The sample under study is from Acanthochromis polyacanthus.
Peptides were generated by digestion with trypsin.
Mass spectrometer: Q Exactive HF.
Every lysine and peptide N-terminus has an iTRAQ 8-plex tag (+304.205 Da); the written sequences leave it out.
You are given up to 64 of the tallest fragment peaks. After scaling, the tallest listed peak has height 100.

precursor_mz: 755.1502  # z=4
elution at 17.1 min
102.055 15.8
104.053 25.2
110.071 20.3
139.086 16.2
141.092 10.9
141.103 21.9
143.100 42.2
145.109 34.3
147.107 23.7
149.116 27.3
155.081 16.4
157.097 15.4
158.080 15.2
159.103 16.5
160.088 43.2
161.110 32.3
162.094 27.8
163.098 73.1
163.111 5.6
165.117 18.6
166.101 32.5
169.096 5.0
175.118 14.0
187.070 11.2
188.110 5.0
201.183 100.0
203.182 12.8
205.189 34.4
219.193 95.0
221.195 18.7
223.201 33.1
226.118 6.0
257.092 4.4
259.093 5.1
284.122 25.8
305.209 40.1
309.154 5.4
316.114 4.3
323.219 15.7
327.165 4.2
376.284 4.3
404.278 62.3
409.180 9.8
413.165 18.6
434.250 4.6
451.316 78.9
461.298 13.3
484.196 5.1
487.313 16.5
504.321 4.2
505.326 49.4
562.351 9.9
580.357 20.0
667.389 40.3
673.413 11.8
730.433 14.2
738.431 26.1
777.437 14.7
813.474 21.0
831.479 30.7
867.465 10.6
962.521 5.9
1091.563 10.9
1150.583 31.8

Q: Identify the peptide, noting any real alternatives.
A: VTPAGTMETNKEPGEEASEK
Probability correct: 99%

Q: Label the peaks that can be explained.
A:
102.06	imm. E
104.05	imm. M
226.12	int(PAG)
284.12	int(EPG)
305.21	intact tag
316.11	int(GEE)
327.17	int(TPAG)
376.28	a1
404.28	b1
413.17	int(EPGE)
451.32	y1
487.31	b2-H2O
505.33	b2
562.35	y2-H2O
580.36	y2
667.39	y3
673.41	b4
730.43	b5
738.43	y4
777.44	int(ETNK)
813.47	b6-H2O
831.48	b6
867.47	y5
962.52	b7
1091.56	b8
1150.58	y8